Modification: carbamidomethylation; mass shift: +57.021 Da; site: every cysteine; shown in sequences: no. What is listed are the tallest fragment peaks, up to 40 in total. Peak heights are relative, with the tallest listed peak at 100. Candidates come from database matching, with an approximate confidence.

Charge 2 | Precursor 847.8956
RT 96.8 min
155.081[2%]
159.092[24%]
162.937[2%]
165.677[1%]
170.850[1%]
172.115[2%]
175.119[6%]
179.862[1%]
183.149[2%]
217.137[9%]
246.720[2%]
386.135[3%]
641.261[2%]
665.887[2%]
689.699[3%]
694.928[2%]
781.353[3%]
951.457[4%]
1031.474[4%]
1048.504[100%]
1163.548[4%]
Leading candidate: MLWTDPGIQEAYDR (confidence 90%)
Mods: none
Chemical formula: C75H111N19O24S
Monoisotopic mass: 1693.7770 Da
Precursor mass error: -0.2 ppm
Explained intensity: 87%
Backbone bonds with an ion: 5 of 13
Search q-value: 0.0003
Measured neutral mass: 1693.777 Da
Fragment annotation: internal PG = 155.08 | imm W = 159.09 | y1 = 175.12 | a2 = 217.14 | y6 = 781.35 | y8 = 951.46 | y9-17 = 1031.47 | y9 = 1048.50 | y10 = 1163.55

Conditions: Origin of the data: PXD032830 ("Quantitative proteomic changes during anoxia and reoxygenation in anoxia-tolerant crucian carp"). Conditions of this sample: organism: Carassius carassius. Digestion was done with trypsin. For these measurements the instrument was Q Exactive.